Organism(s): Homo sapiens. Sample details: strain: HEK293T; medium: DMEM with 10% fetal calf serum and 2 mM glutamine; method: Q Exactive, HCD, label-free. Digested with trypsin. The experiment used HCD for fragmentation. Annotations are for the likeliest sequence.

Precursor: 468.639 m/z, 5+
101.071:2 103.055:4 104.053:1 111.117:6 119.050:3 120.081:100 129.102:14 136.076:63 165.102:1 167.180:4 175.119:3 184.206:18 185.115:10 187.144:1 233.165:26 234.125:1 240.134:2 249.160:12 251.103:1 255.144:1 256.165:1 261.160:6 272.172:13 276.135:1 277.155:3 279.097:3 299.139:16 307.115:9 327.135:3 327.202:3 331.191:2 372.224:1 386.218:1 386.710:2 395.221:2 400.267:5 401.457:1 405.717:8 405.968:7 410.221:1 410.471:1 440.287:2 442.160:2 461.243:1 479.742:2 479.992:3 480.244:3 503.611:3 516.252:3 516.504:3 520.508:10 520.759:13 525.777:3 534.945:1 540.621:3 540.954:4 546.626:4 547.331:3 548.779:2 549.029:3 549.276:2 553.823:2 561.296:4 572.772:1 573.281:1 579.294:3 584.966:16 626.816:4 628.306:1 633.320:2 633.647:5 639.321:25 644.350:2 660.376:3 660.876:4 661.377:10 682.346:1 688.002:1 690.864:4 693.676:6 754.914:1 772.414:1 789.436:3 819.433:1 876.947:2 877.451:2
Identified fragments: y1 +R 175.12, y2 +P 272.17, y3 +K 400.27, y4 +F 547.33, y5 +N 661.38, y5++ 331.19, y6 +Q 789.44, y6++ 395.22, y8++ +NF 525.78, y9++ +A 561.30, y10++ +M 626.82, y11++ +K 690.86, y12++ +K 754.91, y12+++ 503.61, y13++ +E 819.43, y13+++ 546.63, y14++ +D 876.95, y14+++ 584.97, y15+++ +Y 639.32, y16+++ +Y 693.68, b2 +FL 261.16, y2-NH3 255.14, y5-NH3 644.35, y6-NH3 772.41, y6-NH3++ 386.71, y11-NH3++ 682.35, a2 233.17, internal-LY-CO 249.16, internal-YD-CO 251.10, internal-FQ 276.14, internal-LY 277.16, internal-YD 279.10, internal-YY-CO 299.14, internal-YY 327.14, internal-YYD 442.16, Q immonium 101.07, M immonium 104.05, F immonium 120.08, Y immonium 136.08, y14++ M+1 877.45
Proposed peptide: FLYYDEKKMANFQNFKPR (firm, 99%)
Modifications: none
Chemical formula: C110H159N27O28S
Bond coverage: 15 of 17
Neutral mass: 2338.159 Da
Order not fixed by the main ion series: F1-L2, N11-F12